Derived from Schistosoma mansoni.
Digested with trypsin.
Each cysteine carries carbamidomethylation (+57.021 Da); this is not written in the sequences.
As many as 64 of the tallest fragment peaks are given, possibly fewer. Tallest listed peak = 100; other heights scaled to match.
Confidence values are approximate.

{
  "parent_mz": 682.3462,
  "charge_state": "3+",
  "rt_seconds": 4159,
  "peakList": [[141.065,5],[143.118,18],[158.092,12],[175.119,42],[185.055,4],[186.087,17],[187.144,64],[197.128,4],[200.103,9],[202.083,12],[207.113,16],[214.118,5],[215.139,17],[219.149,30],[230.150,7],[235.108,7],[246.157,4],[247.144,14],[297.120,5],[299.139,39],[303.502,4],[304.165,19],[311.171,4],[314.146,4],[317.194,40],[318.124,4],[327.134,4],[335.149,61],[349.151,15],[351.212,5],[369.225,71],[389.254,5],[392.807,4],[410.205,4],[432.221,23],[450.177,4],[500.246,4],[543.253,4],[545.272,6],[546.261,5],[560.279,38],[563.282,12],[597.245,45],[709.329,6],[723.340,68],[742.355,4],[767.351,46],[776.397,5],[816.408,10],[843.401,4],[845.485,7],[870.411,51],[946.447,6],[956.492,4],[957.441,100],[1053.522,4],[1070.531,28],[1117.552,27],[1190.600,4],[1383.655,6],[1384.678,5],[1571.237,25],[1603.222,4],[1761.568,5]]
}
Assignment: TLSNFVNAQLSFYQDAAR (confidence 90%)
Modified residues: none; Formula: C91H137N25O29; Precursor mass error: +7.5 ppm; Bond coverage: 13 of 17; From protein: Sh3-containing grb2-like protein 1 (Endophilin II) (A0A3Q0KKB5); Residues: 217-234; Taxon: Schistosoma mansoni; Observed mass: 2044.017 Da; Order not fixed by the main ion series: T1-L2, S3-F5, A8-Q9
Fragment assignments: [(957.44, "y8"), (723.34, "y6"), (187.14, "a2"), (870.41, "y7"), (175.12, "y1"), (317.19, "y3"), (560.28, "y5"), (219.15, "internal-FV-CO"), (1070.53, "y9"), (432.22, "y4"), (215.14, "b2"), (186.09, "internal-NA"), (207.11, "internal-SF-CO"), (349.15, "internal-SNF"), (247.14, "internal-FV"), (563.28, "b5"), (158.09, "y1-NH3"), (202.08, "internal-SN"), (200.10, "internal-AQ"), (235.11, "internal-SF"), (1383.66, "y12"), (545.27, "b5-H2O"), (776.40, "b7"), (546.26, "b5-NH3"), (214.12, "internal-VN"), (314.15, "internal-NAQ"), (543.25, "y5-NH3"), (246.16, "y2"), (197.13, "b2-H2O")]